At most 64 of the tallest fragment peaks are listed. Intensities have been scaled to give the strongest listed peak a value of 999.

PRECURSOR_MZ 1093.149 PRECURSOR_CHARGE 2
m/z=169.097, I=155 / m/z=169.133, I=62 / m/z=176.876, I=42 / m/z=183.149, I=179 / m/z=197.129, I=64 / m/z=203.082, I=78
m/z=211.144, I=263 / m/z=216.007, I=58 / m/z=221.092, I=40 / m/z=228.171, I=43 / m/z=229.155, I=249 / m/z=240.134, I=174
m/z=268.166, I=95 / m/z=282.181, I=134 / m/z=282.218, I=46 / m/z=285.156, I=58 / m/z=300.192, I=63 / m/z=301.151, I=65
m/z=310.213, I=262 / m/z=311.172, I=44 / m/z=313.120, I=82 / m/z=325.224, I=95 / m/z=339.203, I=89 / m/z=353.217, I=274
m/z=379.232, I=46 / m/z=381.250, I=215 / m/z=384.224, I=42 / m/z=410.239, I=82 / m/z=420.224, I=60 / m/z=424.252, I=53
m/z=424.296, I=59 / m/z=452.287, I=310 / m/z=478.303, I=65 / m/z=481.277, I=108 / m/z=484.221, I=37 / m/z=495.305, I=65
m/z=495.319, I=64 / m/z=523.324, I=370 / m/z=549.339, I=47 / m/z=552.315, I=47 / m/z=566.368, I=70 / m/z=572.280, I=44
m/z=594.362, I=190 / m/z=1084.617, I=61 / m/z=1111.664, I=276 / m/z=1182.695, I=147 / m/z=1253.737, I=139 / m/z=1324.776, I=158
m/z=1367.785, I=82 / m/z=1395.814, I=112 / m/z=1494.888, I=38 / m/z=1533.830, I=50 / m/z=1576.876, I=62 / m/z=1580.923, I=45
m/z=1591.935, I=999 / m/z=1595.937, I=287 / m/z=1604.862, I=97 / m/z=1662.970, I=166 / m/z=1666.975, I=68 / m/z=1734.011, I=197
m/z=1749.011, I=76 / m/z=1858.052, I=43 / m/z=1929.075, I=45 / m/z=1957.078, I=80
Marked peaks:
1111.664: y11
1182.695: y12 +A
1253.737: y13 +A
1324.776: y14 +A
1395.814: y15 +A
1494.888: y16 +V
1591.935: y17 +P
1662.970: y18 +A
1734.011: y19 +A
240.134: b3 +AAP
353.217: b4 +L
452.287: b5 +V
523.324: b6 +A
594.362: b7 +A
310.213: y3-H2O
381.250: y4-H2O
325.224: a4
566.368: a7
169.097: int. AP
169.133: int. PV-CO
183.149: int. PL-CO
197.129: int. PV
211.144: int. PL
268.166: int. APV
282.181: int. APL
285.156: int. AAAA
311.172: int. AAAP
339.203: int. VAAP
410.239: int. PVAAA
481.277: int. PVAAAA
549.339: int. PLVAAP
Proposed sequence: AAPLVAAPVAAAAPVFAARAAPIV (confident, 98%)
Modified residues: none
Share of listed intensity explained: 70%
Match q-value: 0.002
Observed mass: 2184.283 Da
Order not shown by the fragments: A1-P3, P14-V24

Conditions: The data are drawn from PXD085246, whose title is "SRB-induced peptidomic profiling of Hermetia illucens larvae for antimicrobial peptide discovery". Source organism: Hermetia illucens. The study looks for antimicrobial peptides that black soldier fly larvae make when challenged with the sulfate-reducing bacterium Desulfovibrio vulgaris. Fifth-instar larvae injected with D. vulgaris were compared with untreated control larvae by peptidomics, and upregulated peptides were screened as antimicrobial candidates. The sample: material: whole larvae; time: fifth-instar larvae, 24 h after challenge; treatment: untreated control; extract: 8 M urea lysate, ultrafiltration filtrate (peptides). Take into account that no protease digestion was applied to these peptides. Peptides were fragmented with HCD and the spectra were recorded on Q Exactive HF-X.